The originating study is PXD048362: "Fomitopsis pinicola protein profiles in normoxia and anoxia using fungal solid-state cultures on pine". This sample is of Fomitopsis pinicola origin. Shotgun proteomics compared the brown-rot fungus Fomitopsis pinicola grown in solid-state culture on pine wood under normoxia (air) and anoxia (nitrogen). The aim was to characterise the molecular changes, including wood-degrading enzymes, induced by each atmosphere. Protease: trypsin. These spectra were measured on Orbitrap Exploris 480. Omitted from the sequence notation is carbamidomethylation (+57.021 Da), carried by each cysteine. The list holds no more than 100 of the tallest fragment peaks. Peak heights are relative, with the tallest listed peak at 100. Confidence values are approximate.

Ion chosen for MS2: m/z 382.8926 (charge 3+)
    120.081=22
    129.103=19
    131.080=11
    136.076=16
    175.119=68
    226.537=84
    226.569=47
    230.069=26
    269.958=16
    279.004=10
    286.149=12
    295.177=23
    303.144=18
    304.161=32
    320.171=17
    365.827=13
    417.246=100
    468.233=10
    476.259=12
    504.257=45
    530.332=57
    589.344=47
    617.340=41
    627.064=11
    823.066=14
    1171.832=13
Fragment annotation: y1 +R at 175.119 | y2 +E at 304.161 | y3 +L at 417.246 | y4 +L at 530.332 | b2 +YR at 320.171 | b4 +PS at 504.257 | b5 +I at 617.340 | y2-18 at 286.149 | b2-17 at 303.144 | a4 at 476.259 | a5 at 589.344 | immonium Y at 136.076
Top candidate: YRPSILLER, very high, 99%
Modifications: none; Chemical formula: C52H87N15O14; Calculated monoisotopic mass: 1145.6557 Da; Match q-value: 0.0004; Order taken from the database: Y1-R2, P3-S4